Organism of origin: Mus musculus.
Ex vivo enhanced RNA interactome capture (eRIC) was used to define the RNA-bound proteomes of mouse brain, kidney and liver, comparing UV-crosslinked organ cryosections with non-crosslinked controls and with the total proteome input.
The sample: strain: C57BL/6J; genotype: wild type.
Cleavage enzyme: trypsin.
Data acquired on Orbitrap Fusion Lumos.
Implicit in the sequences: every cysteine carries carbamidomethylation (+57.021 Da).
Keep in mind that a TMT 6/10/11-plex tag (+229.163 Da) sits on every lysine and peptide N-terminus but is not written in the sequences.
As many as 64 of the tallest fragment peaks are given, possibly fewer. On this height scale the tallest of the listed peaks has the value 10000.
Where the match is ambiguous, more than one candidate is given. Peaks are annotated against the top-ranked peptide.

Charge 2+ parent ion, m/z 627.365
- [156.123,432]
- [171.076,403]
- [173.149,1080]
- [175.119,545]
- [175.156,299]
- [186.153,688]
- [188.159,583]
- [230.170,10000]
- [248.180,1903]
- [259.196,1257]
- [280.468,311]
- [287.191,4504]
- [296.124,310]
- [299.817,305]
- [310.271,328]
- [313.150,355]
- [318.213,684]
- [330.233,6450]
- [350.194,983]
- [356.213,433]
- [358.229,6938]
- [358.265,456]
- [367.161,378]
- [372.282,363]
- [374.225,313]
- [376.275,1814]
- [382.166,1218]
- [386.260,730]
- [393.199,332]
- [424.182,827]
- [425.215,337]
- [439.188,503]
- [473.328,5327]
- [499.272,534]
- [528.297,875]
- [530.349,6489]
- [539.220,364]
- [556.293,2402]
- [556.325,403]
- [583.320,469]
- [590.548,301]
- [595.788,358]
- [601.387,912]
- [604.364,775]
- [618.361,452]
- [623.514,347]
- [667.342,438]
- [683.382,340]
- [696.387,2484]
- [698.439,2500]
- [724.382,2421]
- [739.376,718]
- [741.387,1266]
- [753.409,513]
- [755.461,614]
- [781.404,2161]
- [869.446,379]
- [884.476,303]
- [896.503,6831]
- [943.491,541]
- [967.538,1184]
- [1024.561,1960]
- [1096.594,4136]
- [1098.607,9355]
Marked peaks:
  230.17 tag ion
  259.20 a1
  287.19 b1
  358.27 y1-H2O
  367.16 int. DPGP
  374.23 a2
  376.28 y1
  473.33 y2
  499.27 b3
  528.30 a4
  530.35 y3
  556.29 b4
  601.39 y4
  618.36 parent-H2O²⁺
  696.39 a6
  698.44 y5
  724.38 b6
  753.41 a7
  755.46 y6
  781.40 b7
  967.54 y8
Top hit: GDPGPAGPK, uncertain, 50% or GDPGAPGPK, outside chance, 25%
Measured neutral mass: 1252.715 Da